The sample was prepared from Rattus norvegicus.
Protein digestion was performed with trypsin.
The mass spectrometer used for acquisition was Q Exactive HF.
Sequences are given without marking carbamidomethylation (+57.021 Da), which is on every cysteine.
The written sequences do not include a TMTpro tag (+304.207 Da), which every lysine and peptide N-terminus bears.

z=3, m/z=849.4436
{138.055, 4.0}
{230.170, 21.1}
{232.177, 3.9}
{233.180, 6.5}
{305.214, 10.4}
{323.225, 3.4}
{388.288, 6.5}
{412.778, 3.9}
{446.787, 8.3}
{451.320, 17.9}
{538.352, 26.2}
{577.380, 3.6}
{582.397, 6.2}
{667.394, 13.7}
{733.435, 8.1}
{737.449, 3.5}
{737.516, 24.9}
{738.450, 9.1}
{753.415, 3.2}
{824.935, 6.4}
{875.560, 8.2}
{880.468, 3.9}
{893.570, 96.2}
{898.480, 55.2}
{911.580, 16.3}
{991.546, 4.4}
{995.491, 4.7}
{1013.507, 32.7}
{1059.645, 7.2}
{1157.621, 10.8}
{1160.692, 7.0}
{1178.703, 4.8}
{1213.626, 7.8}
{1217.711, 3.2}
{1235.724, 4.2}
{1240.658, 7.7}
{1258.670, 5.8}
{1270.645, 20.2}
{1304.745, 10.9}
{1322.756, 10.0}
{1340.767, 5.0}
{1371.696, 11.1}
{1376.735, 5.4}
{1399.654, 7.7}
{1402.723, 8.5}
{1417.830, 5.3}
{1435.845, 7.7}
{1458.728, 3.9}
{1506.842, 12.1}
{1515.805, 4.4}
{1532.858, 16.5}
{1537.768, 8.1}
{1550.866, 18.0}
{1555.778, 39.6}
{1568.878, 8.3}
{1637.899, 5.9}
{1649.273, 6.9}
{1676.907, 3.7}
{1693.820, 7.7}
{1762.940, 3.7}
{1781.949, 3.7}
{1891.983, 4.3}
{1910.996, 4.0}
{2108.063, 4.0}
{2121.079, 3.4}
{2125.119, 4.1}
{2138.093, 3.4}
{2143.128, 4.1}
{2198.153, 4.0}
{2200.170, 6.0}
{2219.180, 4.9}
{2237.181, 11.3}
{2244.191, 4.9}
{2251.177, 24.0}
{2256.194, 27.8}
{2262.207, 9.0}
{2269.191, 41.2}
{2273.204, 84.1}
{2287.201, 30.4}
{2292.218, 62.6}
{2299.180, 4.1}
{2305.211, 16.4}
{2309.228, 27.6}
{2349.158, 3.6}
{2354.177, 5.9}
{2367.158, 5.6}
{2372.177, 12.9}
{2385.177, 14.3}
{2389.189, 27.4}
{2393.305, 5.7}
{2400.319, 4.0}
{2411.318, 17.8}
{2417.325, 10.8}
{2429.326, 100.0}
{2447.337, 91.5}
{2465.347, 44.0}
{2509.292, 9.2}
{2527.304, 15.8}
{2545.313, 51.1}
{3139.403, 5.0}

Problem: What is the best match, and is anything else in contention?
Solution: KSS[Phospho]PSTGSLDSGSESK
Reliability: 0.85
Also possible: KSSPS[Phospho]TGSLDSGSESK, probability 0.15
The site of the modification is ambiguous.

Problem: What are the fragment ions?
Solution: {"305.214": "whole tag", "412.778": "b2++", "451.320": "y1", "538.352": "y2", "667.394": "y3", "737.516": "b1", "880.468": "y6-H2O", "893.570": "b3-H3PO4", "898.480": "y6", "991.546": "b3", "995.491": "y7-H2O", "1013.507": "y7", "1157.621": "b5-H2O", "1178.703": "b6-H3PO4", "1213.626": "y9", "1235.724": "b7-H3PO4", "1258.670": "b6-H2O", "1270.645": "y10", "1322.756": "b8-H3PO4", "1371.696": "y11", "1402.723": "b8-H2O", "1435.845": "b9-H3PO4", "1458.728": "y12", "1515.805": "b9-H2O", "1537.768": "y13-H2O", "1550.866": "b10-H3PO4", "1555.778": "y13", "1637.899": "b11-H3PO4", "1781.949": "b13-H3PO4", "1910.996": "b14-H3PO4"}

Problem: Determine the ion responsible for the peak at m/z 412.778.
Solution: The ion at m/z 412.778 is b2++, corresponding to the first 2 residues (KS), charge 2+.